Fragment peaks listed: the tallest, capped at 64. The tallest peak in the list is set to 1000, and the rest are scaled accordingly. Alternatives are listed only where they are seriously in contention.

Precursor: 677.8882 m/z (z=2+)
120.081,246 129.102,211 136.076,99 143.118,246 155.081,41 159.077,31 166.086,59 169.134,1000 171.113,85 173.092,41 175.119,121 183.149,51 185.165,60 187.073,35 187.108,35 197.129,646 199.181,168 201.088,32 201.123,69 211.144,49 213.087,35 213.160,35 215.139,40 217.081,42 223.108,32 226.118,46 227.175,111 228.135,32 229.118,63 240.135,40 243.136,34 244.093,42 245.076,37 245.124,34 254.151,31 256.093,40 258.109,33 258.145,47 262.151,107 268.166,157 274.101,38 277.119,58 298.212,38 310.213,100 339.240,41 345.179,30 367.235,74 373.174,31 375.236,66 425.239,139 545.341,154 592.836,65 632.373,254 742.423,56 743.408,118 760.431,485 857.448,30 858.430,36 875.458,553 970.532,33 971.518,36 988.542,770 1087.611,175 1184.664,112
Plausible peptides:
1. GLPVLDQSGLISR - 99%
Elemental formula: C59H103N17O19
Monoisotopic mass: 1353.7616 Da
Error: +0.2 ppm
Bond coverage: 10 of 12
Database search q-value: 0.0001
Explained peaks: 143.118 (a2), 169.134 (int PV-CO), 171.113 (b2), 175.119 (y1), 183.149 (int LP-CO), 185.165 (int VL-CO), 197.129 (int PV), 199.181 (int LI-CO), 201.123 (int IS), 211.144 (int LP), 213.160 (int VL), 227.175 (int LI), 229.118 (int LD), 240.135 (int SGL-H2O), 244.093 (int DQ), 245.124 (y2-NH3), 258.145 (int SGL), 262.151 (y2), 268.166 (b3), 310.213 (int LPV), 339.240 (a4), 367.235 (b4), 375.236 (y3), 425.239 (int PVLD), 545.341 (y5), 592.836 (y11 2+), 632.373 (y6), 742.423 (y7-H2O), 743.408 (y7-NH3), 760.431 (y7), 857.448 (y8-H2O), 858.430 (y8-NH3), 875.458 (y8), 970.532 (y9-H2O), 971.518 (y9-NH3), 988.542 (y9), 1087.611 (y10), 1184.664 (y11)

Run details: The sample: organism: Alternaria alternata; material: resting conidia. Cleaved with trypsin. MS/MS acquired on Q Exactive.